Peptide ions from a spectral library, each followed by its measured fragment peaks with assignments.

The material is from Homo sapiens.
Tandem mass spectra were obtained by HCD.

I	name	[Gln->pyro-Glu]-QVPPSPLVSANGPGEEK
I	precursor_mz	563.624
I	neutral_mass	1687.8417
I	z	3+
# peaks
492.285 [100.0] int. PPSPL
730.339 [63.0] y7+
616.296 [58.4] y6+
888.409 [57.8] y9+
591.354 [51.3] int. PPSPLV
559.274 [45.3] y5+
765.417 [35.6]
183.114 [35.0] a2+
871.383 [30.7] y9-NH3+
713.312 [30.1] y7-NH3+
660.374 [29.2]
282.146 [28.2] int. PPS
678.385 [27.0]
120.081 [23.4]
263.104 [21.6]
801.378 [21.4] y8+
739.882 [20.8] y15++
464.290 [20.4]
330.691 [18.8]
280.140 [18.7] y5++
864.487 [17.5]
458.298 [16.9]
276.156 [16.4] y2+
784.351 [15.5] y8-NH3+
462.220 [15.1] y4+
599.310 [14.7] y12++
987.482 [14.4] y10+
211.145 [13.7] int. PL
129.103 [13.2] y1-H2O+
131.082 [13.0] int. SA-CO
147.113 [12.8] y1+
183.149 [12.6] int. PL-CO
258.146 [12.3] y2-H2O+
235.108 [11.5]
766.432 [11.1]
159.077 [10.9] int. SA
749.425 [10.9]
157.134 [10.2]
254.151 [9.9]
211.109 [9.6] b2+
308.161 [9.3] b3+
264.135 [9.1] int. PPS-H2O
395.230 [8.9] int. PSPL
379.196 [8.6] int. PPSP
284.125 [8.4] int. PGE
136.076 [8.4]
348.155 [8.4]
110.072 [8.2]
685.361 [8.1] b7-NH3+
695.295 [7.7]
773.380 [7.7]
487.586 [7.6]
185.093 [7.6] int. PS
979.512 [7.2]
310.213 [7.2] int. PLV
157.098 [7.0] int. PS-CO
339.695 [6.8]
757.398 [6.7]
460.748 [6.7]
308.652 [6.6] y6++
413.167 [6.6] int. PGEE
571.290 [6.5] b6-H2O+
217.098 [6.3]
187.108 [6.2] int. VS
ID confidence: 99%